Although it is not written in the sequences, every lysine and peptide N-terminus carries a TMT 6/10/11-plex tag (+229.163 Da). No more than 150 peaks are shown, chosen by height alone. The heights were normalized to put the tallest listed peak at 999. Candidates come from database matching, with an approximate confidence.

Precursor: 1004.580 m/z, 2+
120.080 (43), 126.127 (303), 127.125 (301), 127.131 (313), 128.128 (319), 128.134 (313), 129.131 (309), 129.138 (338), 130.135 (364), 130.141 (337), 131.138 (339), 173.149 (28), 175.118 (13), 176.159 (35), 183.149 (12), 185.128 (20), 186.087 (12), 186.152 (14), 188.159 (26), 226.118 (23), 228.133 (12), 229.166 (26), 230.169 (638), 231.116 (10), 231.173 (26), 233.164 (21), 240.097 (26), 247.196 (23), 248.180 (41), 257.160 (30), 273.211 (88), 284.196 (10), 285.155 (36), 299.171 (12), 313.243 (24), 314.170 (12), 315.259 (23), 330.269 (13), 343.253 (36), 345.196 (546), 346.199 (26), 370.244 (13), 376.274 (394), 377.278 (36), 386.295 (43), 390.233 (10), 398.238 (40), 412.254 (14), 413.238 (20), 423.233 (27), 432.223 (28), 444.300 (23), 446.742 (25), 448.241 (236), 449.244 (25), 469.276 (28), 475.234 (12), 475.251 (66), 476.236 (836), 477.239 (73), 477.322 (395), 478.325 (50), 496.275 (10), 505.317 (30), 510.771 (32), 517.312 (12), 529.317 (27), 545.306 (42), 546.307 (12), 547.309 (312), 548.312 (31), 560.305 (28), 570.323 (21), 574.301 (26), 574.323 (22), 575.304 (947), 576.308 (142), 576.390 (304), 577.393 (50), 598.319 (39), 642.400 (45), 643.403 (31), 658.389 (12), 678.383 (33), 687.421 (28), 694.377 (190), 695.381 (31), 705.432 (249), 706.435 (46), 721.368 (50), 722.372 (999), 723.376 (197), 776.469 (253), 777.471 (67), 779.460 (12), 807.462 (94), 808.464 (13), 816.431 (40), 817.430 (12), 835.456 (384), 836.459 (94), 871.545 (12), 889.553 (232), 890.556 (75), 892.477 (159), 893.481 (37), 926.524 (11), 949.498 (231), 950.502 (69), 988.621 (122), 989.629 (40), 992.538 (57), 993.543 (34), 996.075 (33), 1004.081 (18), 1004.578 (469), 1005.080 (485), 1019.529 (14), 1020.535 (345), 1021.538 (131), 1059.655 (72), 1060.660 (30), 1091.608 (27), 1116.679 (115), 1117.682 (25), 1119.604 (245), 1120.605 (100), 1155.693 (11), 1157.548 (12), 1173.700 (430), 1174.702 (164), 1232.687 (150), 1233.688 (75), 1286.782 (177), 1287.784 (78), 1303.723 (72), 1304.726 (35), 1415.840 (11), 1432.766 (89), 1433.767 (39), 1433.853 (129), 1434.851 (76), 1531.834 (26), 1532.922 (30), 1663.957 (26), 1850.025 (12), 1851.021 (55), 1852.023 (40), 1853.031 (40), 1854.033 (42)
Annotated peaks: 376.274 y1+, 477.322 y2+, 576.390 y3+, 705.432 y4+, 776.469 y5+, 889.553 y6+, 988.621 y7+, 1059.655 y8+, 1116.679 y9+, 1173.700 y10+, 1286.782 y11+, 1433.853 y12+, 1532.922 y13+, 1663.957 y14+, 345.196 b1+, 476.236 b2+, 575.304 b3+, 722.372 b4+, 835.456 b5+, 892.477 b6+, 949.498 b7+, 1020.535 b8+, 1119.604 b9+, 1232.687 b10+, 1303.723 b11+, 1432.766 b12+, 1531.834 b13+, 687.421 y4-H2O+, 871.545 y6-H2O+, 1155.693 y10-H2O+, 1415.840 y12-H2O+, 448.241 a2+, 547.309 a3+, 694.377 a4+, 807.462 a5+, 992.538 a8+, 1091.608 a9+, 1004.578 p++, 185.128 internal LA, 186.087 internal GGA, 228.133 internal IGG, 231.116 internal MV, 284.196 internal AVL, 285.155 internal GGAV, 299.171 internal IGGA, 314.170 internal LAE, 413.238 internal VLAE, 120.080 imm F, 230.169 cleaved tag, 126.127 reporter ion, 127.125 reporter ion, 127.131 reporter ion, 128.128 reporter ion, 128.134 reporter ion, 129.131 reporter ion, 129.138 reporter ion, 130.135 reporter ion, 130.141 reporter ion, 131.138 reporter ion, 231.173 cleaved tag iso1, 346.199 b1+ iso1, 377.278 y1+ iso1, 449.244 a2+ iso1, 477.239 b2+ iso1, 478.325 y2+ iso1, 548.312 a3+ iso1, 576.308 b3+ iso1, 577.393 y3+ iso1, 695.381 a4+ iso1, 706.435 y4+ iso1, 723.376 b4+ iso1, 777.471 y5+ iso1, 808.464 a5+ iso1, 836.459 b5+ iso1, 890.556 y6+ iso1, 893.481 b6+ iso1, 950.502 b7+ iso1, 989.629 y7+ iso1, 993.543 a8+ iso1, 1005.080 p++ iso1, 1021.538 b8+ iso1, 1060.660 y8+ iso1, 1117.682 y9+ iso1, 1120.605 b9+ iso1, 1174.702 y10+ iso1, 1233.688 b10+ iso1, 1287.784 y11+ iso1, 1304.726 b11+ iso1, 1433.767 b12+ iso1, 1434.851 y12+ iso1
Best match: DMVFIGGAVLAEVTK (confident, 99%)
Molecular formula: C86[13C]8H156N18[15N]2O25S; Theoretical neutral mass: 2007.1480 Da; Bond coverage: 14 of 14; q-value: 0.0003

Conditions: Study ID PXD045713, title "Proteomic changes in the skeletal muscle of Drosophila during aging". Organism: Drosophila melanogaster. Experimental condition: run type: fraction series; strain: w1118; material: thorax (skeletal muscle), male; mixed conditions: age 1 week and 8 weeks; fraction: 3. Peptides were produced with trypsin as the protease. These are HCD spectra acquired on Orbitrap Fusion.